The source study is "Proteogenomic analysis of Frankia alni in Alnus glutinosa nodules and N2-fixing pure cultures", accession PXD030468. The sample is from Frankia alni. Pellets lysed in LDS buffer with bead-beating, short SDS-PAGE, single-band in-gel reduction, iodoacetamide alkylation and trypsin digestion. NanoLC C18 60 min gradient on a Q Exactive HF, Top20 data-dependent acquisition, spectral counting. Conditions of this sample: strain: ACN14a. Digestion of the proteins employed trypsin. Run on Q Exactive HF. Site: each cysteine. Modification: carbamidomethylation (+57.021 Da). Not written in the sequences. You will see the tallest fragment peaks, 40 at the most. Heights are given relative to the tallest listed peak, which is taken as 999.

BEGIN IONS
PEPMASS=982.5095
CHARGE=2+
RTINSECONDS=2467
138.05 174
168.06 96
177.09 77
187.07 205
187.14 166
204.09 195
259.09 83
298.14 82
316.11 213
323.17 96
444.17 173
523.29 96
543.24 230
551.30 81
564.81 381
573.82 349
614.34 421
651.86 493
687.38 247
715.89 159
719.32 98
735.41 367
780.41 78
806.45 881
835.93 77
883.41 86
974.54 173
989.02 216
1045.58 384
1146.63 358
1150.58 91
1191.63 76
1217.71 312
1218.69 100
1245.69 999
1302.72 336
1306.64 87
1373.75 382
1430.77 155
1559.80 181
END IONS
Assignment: RPAPEAIAPAATVGAGEEVSA [0.99]
Chemical formula: C84H138N24O30; Theoretical neutral mass: 1963.0011 Da; Share of listed intensity explained: 78%; Backbone bonds with an ion: 12 of 20; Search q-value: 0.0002; Protein match: Large ribosomal subunit protein uL3 (rplC, Q0RRS1); Location: 214-234; Protein's organism: Frankia alni; Order not fixed by the main ion series: R1-E5, A6-I7, P9-A10, E18-V19, S20-A21
Matched peaks: y2 at 177.09; y8 at 719.32; b5 at 551.30; b7 at 735.41; b8 at 806.45; b10 at 974.54; b11 at 1045.58; b11²⁺ at 523.29; b12 at 1146.63; b12²⁺ at 573.82; b13 at 1245.69; b14 at 1302.72; b14²⁺ at 651.86; b15 at 1373.75; b15²⁺ at 687.38; b16 at 1430.77; b16²⁺ at 715.89; b17 at 1559.80; b17²⁺ at 780.41; b12-H2O²⁺ at 564.81; b13-H2O²⁺ at 614.34; b18-H2O²⁺ at 835.93; internal-GE at 187.07; internal-EE at 259.09; internal-APE at 298.14; internal-GEE at 316.11